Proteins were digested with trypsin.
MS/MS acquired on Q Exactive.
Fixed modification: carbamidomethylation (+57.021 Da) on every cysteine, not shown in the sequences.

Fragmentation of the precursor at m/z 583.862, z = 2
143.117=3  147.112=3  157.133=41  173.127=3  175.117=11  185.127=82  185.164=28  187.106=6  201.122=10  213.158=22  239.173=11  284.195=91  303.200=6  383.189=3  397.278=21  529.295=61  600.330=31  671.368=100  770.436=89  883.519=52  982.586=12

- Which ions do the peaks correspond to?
  147.112 y1 +K; 303.200 y3 +GV; 529.295 y5 +PE; 600.330 y6 +A; 671.368 y7 +A; 770.436 y8 +V; 883.519 y9 +L; 982.586 y10 +V; 185.127 b2 +AL; 284.195 b3 +V; 397.278 b4 +L; 157.133 a2; 185.164 int. LV-CO; 213.158 int. LV; 383.189 int. PEGV

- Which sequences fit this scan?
  * ALVLVAAPEGVK, 99%

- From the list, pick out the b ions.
  b2, b3 and b4.